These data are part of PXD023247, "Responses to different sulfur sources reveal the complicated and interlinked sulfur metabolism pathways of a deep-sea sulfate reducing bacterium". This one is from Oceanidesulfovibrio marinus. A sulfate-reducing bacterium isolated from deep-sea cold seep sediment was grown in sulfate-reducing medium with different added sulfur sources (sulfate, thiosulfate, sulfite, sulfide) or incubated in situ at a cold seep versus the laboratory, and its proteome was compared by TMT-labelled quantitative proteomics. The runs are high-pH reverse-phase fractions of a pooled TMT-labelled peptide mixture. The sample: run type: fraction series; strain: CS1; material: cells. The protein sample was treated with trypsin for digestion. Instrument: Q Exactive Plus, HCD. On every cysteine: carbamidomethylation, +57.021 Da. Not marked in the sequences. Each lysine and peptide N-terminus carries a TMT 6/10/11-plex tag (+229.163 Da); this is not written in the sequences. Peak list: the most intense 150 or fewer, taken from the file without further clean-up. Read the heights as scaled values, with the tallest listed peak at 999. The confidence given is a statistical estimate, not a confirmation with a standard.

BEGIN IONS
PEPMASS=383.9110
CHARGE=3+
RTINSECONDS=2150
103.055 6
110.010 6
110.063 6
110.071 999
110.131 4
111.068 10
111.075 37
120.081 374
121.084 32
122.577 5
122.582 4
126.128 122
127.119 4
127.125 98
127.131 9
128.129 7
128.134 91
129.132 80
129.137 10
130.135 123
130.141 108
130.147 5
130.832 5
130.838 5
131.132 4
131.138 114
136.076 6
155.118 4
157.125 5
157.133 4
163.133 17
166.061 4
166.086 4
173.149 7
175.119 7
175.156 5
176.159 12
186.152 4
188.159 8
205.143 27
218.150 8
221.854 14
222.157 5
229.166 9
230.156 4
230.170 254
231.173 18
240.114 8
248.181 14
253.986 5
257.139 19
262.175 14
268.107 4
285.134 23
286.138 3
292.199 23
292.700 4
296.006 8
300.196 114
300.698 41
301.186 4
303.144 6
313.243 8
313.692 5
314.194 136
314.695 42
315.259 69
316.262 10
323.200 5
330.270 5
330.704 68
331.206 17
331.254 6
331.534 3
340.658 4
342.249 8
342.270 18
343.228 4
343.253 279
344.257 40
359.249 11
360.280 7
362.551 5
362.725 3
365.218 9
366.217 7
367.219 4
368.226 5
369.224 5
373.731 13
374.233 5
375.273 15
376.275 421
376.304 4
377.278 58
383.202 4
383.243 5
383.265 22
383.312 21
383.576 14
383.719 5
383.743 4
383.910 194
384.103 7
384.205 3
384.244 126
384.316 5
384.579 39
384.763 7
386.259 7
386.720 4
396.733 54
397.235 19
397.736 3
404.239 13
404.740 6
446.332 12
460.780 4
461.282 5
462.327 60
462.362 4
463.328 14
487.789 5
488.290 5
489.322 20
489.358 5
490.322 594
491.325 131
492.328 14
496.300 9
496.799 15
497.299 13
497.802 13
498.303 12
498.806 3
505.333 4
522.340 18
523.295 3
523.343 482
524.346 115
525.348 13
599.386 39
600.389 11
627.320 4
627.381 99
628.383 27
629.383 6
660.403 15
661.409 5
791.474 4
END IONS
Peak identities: 376.275: y1; 490.322: y3; 627.381: y4; 314.194: y4++; 362.725: y5++; 523.343: b3; 660.403: b4; 330.704: b4++; 359.249: y1-NH3; 505.333: b3-H2O; 383.910: prec+++; 110.071: immonium H; 230.170: intact tag; 126.128: reporter; 127.119: reporter; 127.125: reporter; 127.131: reporter; 128.129: reporter; 128.134: reporter; 129.132: reporter; 129.137: reporter; 130.135: reporter; 130.141: reporter; 130.147: reporter; 131.132: reporter; 131.138: reporter; 111.075: immonium H 13C; 231.173: intact tag 13C; 314.695: y4++ 13C; 331.206: b4++ 13C; 377.278: y1 13C; 384.244: prec+++ 13C; 384.579: prec+++ 13C2; 491.325: y3 13C; 492.328: y3 13C2; 524.346: b3 13C; 525.348: b3 13C2; 628.383: y4 13C; 629.383: y4 13C2; 661.409: b4 13C
Proposed sequence: VPPHGGK (0.65)
Measured neutral mass: 1148.711 Da